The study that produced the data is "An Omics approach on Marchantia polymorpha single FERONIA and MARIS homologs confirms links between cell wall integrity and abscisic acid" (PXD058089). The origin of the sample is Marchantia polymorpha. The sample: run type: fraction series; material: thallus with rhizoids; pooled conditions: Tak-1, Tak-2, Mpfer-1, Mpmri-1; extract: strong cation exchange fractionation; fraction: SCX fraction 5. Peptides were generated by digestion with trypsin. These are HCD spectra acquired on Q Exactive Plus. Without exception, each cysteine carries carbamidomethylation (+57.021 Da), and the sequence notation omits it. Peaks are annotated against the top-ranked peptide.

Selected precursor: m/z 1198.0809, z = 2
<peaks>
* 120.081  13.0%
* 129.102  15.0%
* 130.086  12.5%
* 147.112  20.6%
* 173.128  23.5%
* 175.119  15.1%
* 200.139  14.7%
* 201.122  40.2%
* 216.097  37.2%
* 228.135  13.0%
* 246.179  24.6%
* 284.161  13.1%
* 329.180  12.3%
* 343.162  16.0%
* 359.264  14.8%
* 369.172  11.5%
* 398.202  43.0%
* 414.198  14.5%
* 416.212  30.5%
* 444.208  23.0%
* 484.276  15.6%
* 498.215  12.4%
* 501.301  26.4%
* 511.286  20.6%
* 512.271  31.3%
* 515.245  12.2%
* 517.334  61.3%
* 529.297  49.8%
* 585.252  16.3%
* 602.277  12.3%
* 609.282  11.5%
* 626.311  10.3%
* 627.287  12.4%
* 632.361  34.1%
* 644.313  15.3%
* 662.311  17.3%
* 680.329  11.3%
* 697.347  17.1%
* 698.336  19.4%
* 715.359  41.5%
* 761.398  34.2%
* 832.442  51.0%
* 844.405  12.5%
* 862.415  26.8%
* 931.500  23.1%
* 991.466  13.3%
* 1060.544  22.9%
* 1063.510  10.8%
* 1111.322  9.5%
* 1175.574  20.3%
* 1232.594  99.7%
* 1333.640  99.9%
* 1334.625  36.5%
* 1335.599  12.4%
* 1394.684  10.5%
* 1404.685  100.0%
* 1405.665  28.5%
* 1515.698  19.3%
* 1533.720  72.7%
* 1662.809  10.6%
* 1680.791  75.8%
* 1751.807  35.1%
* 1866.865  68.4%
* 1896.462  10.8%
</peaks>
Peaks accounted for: 147.11: y1 +K, 246.18: y2 +V, 359.26: y3 +L, 517.33: y5 +GT, 632.36: y6 +D, 761.40: y7 +E, 832.44: y8 +A, 931.50: y9 +V, 1060.54: y10 +E, 1175.57: y11 +D, 1232.59: y12 +G, 1333.64: y13 +T, 1404.69: y14 +A, 1533.72: y15 +E, 1680.79: y16 +F, 1751.81: y17 +A, 1866.87: y18 +D, 201.12: b2 +SL, 416.21: b4 +TN, 529.30: b5 +I, 644.31: b6 +D, 715.36: b7 +A, 862.42: b8 +F, 991.47: b9 +E, 1335.60: b13, 129.10: y1-H2O, 130.09: y1-NH3, 1515.70: y15-H2O, 284.16: b3-H2O, 398.20: b4-H2O, 511.29: b5-H2O, 512.27: b5-NH3, 626.31: b6-H2O, 627.29: b6-NH3, 697.35: b7-H2O, 698.34: b7-NH3, 844.41: b8-H2O, 173.13: a2, 501.30: a5, 200.14: internal NI-CO, 216.10: internal TN, 228.14: internal NI, 329.18: internal LTN, 343.16: internal NID, 414.20: internal NIDA, 444.21: internal TNID, 120.08: immonium F
Proposed peptide: SLTNIDAFEATGDEVAEDGTLVK (confidence 99%)
Chemical formula: C102H163N25O41 | Theoretical neutral mass: 2394.1438 Da | Matched intensity: 86% | Bonds covered: 19 of 22 | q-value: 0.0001 | Residues whose order the peaks leave open: S1-L2, T3-N4, G19-T20